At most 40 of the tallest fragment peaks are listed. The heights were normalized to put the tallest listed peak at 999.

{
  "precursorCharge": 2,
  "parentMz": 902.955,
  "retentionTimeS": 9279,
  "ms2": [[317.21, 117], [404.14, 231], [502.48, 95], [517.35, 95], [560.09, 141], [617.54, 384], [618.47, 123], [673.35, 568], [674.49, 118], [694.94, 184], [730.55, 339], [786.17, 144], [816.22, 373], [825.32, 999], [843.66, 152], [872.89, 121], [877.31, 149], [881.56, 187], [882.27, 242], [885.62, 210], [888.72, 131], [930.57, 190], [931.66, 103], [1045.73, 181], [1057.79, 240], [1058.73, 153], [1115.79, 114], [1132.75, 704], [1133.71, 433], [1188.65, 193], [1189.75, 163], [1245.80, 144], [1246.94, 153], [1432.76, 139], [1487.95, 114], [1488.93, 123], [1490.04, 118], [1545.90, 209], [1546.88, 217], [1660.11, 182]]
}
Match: [+43.0058]-IC[+57.0215]DQISDSILDEILK (85%); or none of these (15%)
Molecular formula: C76H129N19O29S
Bond coverage: 12 of 14
From protein: S-adenosylmethionine synthase (metK, P54419)
Location: 21-35
Taxon: Bacillus subtilis
Precursor neutral mass: 1803.895 Da
Residues the ladder does not order: D3-Q4, L14-K15
Annotated peaks: y4 at 502.48, y5 at 617.54, y6 at 730.55, y7 at 843.66, y8 at 930.57, y9 at 1045.73, y10 at 1132.75, y11 at 1245.80, y13 at 1488.93, y14++ at 825.32, b2 at 317.21, b5 at 673.35, b10 at 1188.65, b12 at 1432.76, b13 at 1545.90, y10-NH3 at 1115.79, y14-H2O++ at 816.22, a3 at 404.14, y5 13C at 618.47, b5 13C at 674.49, y8 13C at 931.66, y10 13C at 1133.71, b10 13C at 1189.75, y13 13C at 1490.04, b13 13C at 1546.88

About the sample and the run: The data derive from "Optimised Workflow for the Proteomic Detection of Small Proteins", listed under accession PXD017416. Sample origin: Bacillus subtilis subsp. subtilis str. 168. Recorded for this sample: strain: 168 trp+; material: cells; extract: Lys-C digest; method: LTQ Orbitrap Elite, CID. Fragmentation was carried out by CID. Fragment m/z values are accurate only to about 0.5.